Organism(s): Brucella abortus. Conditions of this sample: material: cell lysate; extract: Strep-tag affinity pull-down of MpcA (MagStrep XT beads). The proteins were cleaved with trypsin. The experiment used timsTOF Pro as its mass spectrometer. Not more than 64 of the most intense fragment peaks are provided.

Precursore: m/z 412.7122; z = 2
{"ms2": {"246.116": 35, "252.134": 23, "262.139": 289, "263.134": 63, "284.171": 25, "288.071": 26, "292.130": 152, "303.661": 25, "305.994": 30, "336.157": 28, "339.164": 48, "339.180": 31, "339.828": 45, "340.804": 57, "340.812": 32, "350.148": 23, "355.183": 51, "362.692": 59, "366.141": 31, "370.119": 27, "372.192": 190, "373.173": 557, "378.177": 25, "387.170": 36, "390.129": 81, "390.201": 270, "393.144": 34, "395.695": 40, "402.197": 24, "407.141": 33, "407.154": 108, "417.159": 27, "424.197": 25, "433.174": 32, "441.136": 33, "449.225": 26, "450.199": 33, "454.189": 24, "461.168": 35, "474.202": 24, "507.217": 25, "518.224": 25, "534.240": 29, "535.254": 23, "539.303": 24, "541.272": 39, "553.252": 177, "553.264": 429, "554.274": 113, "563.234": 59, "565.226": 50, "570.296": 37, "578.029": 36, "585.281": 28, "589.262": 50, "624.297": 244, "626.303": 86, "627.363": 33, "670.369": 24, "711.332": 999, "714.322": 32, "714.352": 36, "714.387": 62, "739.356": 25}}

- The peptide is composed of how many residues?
  7 residues long.

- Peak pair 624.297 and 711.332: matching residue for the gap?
  Here the gap is 87.035, a match for serine (S) with its residue mass of 87.032.

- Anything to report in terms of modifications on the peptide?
  No reportable modification.

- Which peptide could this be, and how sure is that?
  LSAYQDK (almost certain)

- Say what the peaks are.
  y2 +DK 262.139, y3 +Q 390.201, y4 +Y 553.264, y5 +A 624.297, y6 +S 711.332, y3-H2O 372.192, y3-NH3 373.173, y4-H2O 535.254, internal YQ 292.130, internal YQD 407.154, internal SAYQ 450.199

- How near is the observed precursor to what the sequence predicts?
  That is an error of +2.7 ppm, since the calculated m/z is 412.7111.

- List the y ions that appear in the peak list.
  y2, y3, y4, y5 and y6.

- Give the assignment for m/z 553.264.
  m/z 553.264 is y4: the last 4 residues (YQDK), charge 1+.